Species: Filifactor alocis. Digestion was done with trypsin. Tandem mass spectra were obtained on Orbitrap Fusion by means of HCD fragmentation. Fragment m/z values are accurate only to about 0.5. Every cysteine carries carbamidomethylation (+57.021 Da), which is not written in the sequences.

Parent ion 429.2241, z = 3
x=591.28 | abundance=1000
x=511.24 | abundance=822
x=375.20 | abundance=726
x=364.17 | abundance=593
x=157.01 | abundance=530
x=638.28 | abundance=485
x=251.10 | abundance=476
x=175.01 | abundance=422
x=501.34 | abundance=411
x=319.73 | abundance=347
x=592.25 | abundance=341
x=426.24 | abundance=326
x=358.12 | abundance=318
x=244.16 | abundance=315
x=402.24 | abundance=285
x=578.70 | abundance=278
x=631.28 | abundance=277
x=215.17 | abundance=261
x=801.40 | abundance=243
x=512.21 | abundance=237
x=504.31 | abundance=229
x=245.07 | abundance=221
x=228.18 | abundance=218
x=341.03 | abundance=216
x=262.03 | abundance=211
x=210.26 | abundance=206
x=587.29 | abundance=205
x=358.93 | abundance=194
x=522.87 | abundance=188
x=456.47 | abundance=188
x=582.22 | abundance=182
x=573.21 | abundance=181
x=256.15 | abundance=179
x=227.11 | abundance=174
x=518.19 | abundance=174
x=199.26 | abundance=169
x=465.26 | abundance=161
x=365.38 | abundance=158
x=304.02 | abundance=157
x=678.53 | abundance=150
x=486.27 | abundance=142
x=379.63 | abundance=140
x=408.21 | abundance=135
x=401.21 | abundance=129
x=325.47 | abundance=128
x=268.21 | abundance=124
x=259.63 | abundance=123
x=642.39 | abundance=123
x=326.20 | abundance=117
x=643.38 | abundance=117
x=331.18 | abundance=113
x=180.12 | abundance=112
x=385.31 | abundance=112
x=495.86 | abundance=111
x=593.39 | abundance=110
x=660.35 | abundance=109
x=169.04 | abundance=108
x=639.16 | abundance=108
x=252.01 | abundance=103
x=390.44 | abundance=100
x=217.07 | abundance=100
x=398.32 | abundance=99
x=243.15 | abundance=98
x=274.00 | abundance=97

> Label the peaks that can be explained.
157.01 -> y1-H2O | 175.01 -> y1 | 251.10 -> b2 | 256.15 -> b4++ | 262.03 -> y2 | 358.12 -> y3-NH3 | 364.17 -> b3 | 375.20 -> y3 | 456.47 -> b8++ | 486.27 -> y4-H2O | 504.31 -> y4 | 511.24 -> b4 | 512.21 -> b4 13C | 518.19 -> y9++ | 587.29 -> y10++ | 591.28 -> y5 | 592.25 -> y5 13C

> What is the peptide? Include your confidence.
- LHIM(+15.99)PSSELSR | 99%

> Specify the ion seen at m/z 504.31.
Peak m/z 504.31 -> y4: the last 4 residues (ELSR), charge 1+.

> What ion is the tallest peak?
What appears at m/z 591.28 is y5, namely the last 5 residues (SELSR), charge 1+.

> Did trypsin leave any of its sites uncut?
None.